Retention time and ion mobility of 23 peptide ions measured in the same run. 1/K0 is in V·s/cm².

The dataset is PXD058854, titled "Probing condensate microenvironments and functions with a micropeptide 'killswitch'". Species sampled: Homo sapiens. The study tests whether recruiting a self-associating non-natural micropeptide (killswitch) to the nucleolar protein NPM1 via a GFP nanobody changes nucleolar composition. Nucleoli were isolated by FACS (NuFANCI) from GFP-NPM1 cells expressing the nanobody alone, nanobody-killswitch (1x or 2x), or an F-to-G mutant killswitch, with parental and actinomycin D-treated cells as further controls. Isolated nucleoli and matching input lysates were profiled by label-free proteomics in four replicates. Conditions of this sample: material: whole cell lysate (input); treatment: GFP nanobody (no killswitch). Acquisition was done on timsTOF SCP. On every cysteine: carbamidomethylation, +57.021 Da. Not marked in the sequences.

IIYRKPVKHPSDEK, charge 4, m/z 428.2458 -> 1/K0 0.771, RT 11.0 min
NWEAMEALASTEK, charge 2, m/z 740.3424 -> 1/K0 1.046, RT 39.5 min
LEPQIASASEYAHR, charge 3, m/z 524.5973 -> 1/K0 0.851, RT 24.9 min
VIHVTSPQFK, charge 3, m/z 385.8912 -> 1/K0 0.685, RT 24.5 min
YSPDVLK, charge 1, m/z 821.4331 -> 1/K0 1.054, RT 26.4 min
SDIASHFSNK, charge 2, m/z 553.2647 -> 1/K0 0.879, RT 15.9 min
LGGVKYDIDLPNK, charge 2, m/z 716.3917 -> 1/K0 1.010, RT 31.9 min
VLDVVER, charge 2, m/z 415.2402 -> 1/K0 0.767, RT 22.4 min
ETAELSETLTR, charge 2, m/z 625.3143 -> 1/K0 0.943, RT 25.4 min
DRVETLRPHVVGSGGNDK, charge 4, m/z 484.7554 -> 1/K0 0.862, RT 16.8 min
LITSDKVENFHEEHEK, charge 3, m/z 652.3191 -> 1/K0 0.908, RT 17.6 min
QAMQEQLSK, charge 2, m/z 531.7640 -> 1/K0 0.857, RT 14.3 min
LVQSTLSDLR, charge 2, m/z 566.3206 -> 1/K0 0.915, RT 28.6 min
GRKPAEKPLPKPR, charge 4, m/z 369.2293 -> 1/K0 0.728, RT 10.8 min
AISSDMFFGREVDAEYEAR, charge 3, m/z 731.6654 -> 1/K0 0.990, RT 41.0 min
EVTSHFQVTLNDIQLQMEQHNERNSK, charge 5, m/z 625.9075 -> 1/K0 0.890, RT 40.2 min
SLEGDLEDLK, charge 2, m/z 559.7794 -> 1/K0 0.884, RT 35.7 min
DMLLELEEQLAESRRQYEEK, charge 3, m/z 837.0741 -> 1/K0 1.047, RT 50.9 min
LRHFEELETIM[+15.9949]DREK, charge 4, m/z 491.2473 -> 1/K0 0.791, RT 33.9 min
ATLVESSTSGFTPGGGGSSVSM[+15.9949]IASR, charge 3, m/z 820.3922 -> 1/K0 1.115, RT 35.9 min
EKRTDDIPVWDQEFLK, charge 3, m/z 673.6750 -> 1/K0 0.870, RT 40.6 min
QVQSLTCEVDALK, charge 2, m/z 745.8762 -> 1/K0 1.036, RT 35.2 min
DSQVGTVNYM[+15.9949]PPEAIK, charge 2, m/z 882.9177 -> 1/K0 1.074, RT 30.4 min